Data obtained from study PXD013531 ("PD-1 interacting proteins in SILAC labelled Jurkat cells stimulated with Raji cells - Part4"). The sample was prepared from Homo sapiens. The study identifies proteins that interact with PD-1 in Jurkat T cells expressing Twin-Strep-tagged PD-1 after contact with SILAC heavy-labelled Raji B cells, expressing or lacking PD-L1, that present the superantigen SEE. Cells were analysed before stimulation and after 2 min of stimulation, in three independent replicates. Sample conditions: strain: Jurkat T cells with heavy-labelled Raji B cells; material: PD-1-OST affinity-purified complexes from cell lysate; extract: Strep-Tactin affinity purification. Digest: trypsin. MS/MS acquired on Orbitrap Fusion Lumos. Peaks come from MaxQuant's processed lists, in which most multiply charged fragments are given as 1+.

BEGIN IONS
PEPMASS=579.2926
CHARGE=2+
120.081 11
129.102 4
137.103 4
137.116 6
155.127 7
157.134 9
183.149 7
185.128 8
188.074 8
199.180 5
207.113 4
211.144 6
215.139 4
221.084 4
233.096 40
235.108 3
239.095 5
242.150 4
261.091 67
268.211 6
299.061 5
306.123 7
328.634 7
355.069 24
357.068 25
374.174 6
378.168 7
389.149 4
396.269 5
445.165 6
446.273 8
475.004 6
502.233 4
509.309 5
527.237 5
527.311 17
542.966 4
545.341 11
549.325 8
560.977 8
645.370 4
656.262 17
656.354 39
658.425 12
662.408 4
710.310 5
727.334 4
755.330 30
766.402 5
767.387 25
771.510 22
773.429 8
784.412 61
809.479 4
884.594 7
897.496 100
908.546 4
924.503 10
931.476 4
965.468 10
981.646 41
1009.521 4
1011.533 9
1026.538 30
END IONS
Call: MEIQEMQLK[Label:13C(6)15N(2)] - 0.60; alternatively MELQEMQLK[Label:13C(6)15N(2)] - 0.35
These differ only by I and L, which have the same mass.
Assigned peaks (best match): y1+ = 155.127; y2+ = 268.211; y3+ = 396.269; y4+ = 527.311; y5+ = 656.354; y6+ = 784.412; y7+ = 897.496; y8+ = 1026.538; b2+ = 261.091; b3+ = 374.174; b4+ = 502.233; y1-H2O+ = 137.116; y6-H2O+ = 766.402; y6-NH3+ = 767.387; y8-NH3+ = 1009.521; a2+ = 233.096; internal-IQ = 242.150; internal-QEM = 389.149